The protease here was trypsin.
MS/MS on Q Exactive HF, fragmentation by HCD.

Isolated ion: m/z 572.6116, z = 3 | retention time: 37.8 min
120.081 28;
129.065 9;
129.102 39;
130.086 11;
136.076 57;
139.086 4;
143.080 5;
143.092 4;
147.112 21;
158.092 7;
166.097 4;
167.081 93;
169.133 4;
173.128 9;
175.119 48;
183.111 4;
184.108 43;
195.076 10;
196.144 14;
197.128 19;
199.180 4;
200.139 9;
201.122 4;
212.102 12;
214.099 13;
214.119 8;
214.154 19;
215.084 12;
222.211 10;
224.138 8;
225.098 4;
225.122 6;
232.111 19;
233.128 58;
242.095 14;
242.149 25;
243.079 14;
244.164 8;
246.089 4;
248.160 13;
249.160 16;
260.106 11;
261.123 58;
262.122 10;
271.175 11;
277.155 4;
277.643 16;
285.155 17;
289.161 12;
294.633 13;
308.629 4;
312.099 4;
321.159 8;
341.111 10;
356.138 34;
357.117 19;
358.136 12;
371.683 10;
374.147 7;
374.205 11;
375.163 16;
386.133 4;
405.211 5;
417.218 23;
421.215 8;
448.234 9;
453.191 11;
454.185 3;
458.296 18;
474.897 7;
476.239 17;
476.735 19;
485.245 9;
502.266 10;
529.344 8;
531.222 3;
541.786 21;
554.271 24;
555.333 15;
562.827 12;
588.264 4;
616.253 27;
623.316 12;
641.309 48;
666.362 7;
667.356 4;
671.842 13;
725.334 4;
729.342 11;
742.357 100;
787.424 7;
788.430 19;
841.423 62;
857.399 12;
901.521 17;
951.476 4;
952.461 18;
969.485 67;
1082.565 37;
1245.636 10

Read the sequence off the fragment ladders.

In neutral form, the 3+ precursor at m/z 572.6116 has a mass of 1714.813 Da.

y ions, from the C-terminus, starting at water plus a proton (19.018):
y1 175.119: +156.101 = R
y2 289.161: +114.042 = N
y3 417.218: +128.057 = Q
y4 554.271: +137.053 = H
y5 641.309: +87.038 = S
y6 742.357: +101.048 = T
y7 841.423: +99.066 = V
y8 969.485: +128.062 = Q
y9 1082.565: +113.080 = L/I
y10 1245.636: +163.071 = Y
From the last y ion to the whole peptide (MH+): 470.18 = a gap, left open

b ladder from the N-terminus, baseline proton = 1.007:
b2 260.106: +259.099 = possibly C(+57.02) + V, or M + Q (order not shown)
b3 374.147: +114.041 = N

Between the cleavages of b 374.147 and y 1245.636, by the precursor mass: 97.04 = P

These steps get as far as [gap 259.099]NPYLQVTSHQNR, leaving the gaps open. Mass does not tell L from I, so L stands for either.

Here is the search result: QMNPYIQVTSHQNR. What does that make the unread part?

259.099 Da is QM, whose residues add up to 259.099.
The peptide's calculated mass is 1714.821 Da.

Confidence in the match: very high, 99%
Peak labels:
mz,ion
175.12,y1
289.16,y2
417.22,y3
554.27,y4
277.64,y4++
641.31,y5
321.16,y5++
742.36,y6
371.68,y6++
841.42,y7
421.22,y7++
969.49,y8
485.25,y8++
1082.57,y9
541.79,y9++
1245.64,y10
623.32,y10++
671.84,y11++
448.23,y11+++
260.11,b2
374.15,b3
158.09,y1-NH3
725.33,y6-NH3
951.48,y8-H2O
952.46,y8-NH3
476.24,y8-H2O++
476.74,y8-NH3++
242.10,b2-H2O
243.08,b2-NH3
356.14,b3-H2O
357.12,b3-NH3
453.19,b4-H2O
616.25,b5-H2O
729.34,b6-H2O
857.40,b7-H2O
232.11,a2
173.13,internal-VT-CO
183.11,internal-VT-H2O
184.11,internal-NP-CO
201.12,internal-VT
212.10,internal-NP
214.15,internal-IQ-CO
225.10,internal-SH
233.13,internal-PY-CO
242.15,internal-IQ
246.09,internal-MN
249.16,internal-YI-CO
261.12,internal-PY
277.16,internal-YI
374.21,internal-PYI
375.16,internal-NPY
405.21,internal-YIQ
502.27,internal-PYIQ
136.08,imm Y